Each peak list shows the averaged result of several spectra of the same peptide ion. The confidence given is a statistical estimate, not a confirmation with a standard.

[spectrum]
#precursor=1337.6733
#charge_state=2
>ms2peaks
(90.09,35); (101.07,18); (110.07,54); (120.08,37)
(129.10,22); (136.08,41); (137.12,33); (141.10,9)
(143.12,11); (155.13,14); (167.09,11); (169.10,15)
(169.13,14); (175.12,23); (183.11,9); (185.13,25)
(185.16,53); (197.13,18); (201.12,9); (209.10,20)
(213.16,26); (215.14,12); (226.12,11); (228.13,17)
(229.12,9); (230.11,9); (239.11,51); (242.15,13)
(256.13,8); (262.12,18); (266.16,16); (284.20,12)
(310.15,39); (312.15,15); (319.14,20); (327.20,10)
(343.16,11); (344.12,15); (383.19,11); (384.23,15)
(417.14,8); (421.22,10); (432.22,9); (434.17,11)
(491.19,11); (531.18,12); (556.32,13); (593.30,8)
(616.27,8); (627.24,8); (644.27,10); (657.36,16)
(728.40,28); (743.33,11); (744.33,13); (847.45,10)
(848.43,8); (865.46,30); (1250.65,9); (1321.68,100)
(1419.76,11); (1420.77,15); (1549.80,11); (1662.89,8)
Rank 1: VINDNFGIIEGLM[+15.9949]TT[+42.0106]VHATTATQK[+42.0106] [tentative, 60%]
Fragment matches: 213.16 [b2]; 327.20 [b3]; 743.33 [b7-NH3]; 185.16 [a2]; 101.07 [immonium Q]; 110.07 [immonium H]; 120.08 [immonium F]; 143.12 [immonium K(ac)]

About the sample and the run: The biological material was derived from Escherichia coli. Fragmentation was done with HCD.